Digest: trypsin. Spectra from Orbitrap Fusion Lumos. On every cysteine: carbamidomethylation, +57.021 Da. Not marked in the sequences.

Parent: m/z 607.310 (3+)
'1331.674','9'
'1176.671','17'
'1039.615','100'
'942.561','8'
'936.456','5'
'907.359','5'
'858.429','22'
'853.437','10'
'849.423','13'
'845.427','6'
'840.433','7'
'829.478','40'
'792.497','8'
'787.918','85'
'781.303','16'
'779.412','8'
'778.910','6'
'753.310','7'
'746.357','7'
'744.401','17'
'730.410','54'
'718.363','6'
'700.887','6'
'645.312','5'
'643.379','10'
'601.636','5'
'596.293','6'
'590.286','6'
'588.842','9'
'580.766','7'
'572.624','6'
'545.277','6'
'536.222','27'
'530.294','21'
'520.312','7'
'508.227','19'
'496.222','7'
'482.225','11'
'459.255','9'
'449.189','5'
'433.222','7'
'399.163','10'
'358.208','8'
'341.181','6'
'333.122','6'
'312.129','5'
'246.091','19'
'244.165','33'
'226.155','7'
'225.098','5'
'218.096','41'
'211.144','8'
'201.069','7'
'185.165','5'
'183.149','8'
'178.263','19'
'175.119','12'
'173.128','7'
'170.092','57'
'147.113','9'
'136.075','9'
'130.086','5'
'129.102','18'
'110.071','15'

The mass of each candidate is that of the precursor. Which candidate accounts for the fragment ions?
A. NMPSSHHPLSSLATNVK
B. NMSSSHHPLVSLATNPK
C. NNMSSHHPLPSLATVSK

The answer is B.

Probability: 0.99
Ions assigned: {"y10": 1039.615, "y15++": 787.918, "y7": 730.410, "a2": 218.096, "y8": 829.478, "y2": 244.165, "y5": 530.294, "b2": 246.091, "y1-H2O": 129.102, "y11": 1176.671, "y14++": 744.401, "b7": 781.303, "imm. H": 110.071, "y6": 643.379, "int. SSSH": 399.163, "y16++": 853.437, "y4": 459.255, "y11++": 588.842, "y1": 147.113, "y9": 942.561, "int. PL": 211.144, "y3": 358.208, "int. PL-CO": 183.149, "y15-H2O++ 13C": 779.412, "b9++": 496.222, "y2-H2O": 226.155, "b11-NH3++": 580.766, "a7": 753.310, "y10++": 520.312, "b3": 333.122, "y13++": 700.887, "y3-NH3": 341.181, "y15-H2O++": 778.910, "int. SSHH": 449.189, "prec-NH3+++": 601.636, "int. SSH": 312.129, "y1-NH3": 130.086, "int. SH": 225.098}